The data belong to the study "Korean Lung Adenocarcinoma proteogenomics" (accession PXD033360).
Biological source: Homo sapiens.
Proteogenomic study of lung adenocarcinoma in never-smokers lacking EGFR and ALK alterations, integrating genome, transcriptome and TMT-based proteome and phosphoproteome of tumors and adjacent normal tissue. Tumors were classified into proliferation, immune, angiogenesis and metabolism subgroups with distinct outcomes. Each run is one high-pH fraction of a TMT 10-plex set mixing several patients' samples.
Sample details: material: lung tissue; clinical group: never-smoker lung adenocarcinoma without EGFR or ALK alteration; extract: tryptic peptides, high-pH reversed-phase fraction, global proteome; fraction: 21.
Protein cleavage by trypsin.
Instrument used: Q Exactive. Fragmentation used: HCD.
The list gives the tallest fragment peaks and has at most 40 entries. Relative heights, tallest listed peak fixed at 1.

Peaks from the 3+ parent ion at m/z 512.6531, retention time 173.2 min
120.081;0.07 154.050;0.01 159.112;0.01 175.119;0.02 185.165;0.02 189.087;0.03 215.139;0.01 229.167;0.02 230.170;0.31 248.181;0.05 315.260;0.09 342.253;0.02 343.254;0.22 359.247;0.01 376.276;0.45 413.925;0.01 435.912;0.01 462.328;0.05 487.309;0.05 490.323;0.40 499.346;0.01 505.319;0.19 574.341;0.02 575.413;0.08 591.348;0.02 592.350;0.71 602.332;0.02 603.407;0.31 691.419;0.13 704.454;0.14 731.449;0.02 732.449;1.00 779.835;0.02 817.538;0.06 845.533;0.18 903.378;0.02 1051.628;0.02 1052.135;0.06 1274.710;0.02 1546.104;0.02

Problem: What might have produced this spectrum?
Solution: [+229.1629]-LFLEIVSEK[+229.1629]
Assignment confidence: near certain, 99%

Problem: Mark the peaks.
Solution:
  732.45 b4
  592.35 y3
  376.28 y1
  490.32 b2
  230.17 cleaved tag
  603.41 b3
  343.25 b1
  505.32 y2
  845.53 b5
  704.45 a4
  691.42 y4
  315.26 a1
  575.41 a3
  120.08 immonium F
  817.54 a5
  462.33 a2
  487.31 y2-18
  574.34 y3-18
  359.25 y1-17

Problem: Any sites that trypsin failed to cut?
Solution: The peptide contains none.